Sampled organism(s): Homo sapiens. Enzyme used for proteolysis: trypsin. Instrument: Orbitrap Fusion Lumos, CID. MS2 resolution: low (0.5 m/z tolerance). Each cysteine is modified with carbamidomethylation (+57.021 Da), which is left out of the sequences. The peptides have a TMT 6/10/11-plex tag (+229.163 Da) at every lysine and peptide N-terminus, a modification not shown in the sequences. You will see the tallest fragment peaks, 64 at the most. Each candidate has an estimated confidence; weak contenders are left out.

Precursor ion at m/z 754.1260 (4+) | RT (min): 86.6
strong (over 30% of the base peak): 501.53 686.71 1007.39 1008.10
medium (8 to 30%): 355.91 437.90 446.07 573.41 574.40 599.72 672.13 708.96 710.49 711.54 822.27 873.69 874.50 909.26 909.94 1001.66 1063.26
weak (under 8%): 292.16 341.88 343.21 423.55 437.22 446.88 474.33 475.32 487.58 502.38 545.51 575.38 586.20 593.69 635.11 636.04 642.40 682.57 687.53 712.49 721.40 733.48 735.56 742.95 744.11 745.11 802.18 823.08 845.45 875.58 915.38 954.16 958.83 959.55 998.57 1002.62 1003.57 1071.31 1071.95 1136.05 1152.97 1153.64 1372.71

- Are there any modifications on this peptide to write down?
  None to report.

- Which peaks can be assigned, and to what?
  686.71,y12++
744.11,y13++
909.26,y17++
958.83,y18++
1007.39,y19++
672.13,y19+++
1071.31,y20++
474.33,b2
573.41,b3
710.49,b4
355.91,b4++
1001.66,b6
501.53,b6++
599.72,b8++
635.11,b9++
822.27,b13++
545.51,a3
873.69,y16++ or b5
475.32,b2 M+1
574.40,b3 M+1
711.54,b4 M+1
1002.62,b6 M+1

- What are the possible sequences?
  - LMVHYQPVAGSDDWGSTPTEQGRPR	near certain

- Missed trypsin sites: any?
  Missed cleavages: none.

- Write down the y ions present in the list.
  y12, y13, y17, y18, y19 and y20.

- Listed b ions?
  b2, b3, b4, b6, b8, b9 and b13.